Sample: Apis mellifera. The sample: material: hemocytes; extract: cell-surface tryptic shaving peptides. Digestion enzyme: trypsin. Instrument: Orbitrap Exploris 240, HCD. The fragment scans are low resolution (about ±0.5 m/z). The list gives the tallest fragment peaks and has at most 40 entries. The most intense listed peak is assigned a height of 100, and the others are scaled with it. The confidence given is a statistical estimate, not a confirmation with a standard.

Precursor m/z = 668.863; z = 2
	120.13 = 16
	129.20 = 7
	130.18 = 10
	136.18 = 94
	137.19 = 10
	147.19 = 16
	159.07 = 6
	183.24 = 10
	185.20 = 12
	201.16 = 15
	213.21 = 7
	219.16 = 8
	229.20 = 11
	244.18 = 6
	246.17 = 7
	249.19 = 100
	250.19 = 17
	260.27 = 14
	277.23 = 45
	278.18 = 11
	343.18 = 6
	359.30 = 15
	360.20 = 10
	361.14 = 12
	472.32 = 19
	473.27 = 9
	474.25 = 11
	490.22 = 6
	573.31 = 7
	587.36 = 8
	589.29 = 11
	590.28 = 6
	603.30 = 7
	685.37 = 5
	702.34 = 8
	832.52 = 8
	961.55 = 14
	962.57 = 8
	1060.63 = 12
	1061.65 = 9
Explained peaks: 249.19 a2 | 277.23 b2 | 472.32 y4 | 147.19 y1 | 359.30 y3 | 961.55 y8 | 260.27 y2 | 1060.63 y9 | 130.18 y1-NH3 | 1061.65 y9 iso1 | 832.52 y7 | 587.36 y5 or y10++ | 962.57 y8 iso1 | 129.20 y1-H2O
Possible identities: {"YLVENMDIVIK": "99%"}
Mods: none; Share of listed intensity explained: 47%; Cleavages seen: 7 of 10; Neutral mass: 1335.711 Da; Residues whose order the peaks leave open: Y1-L2, N5-D7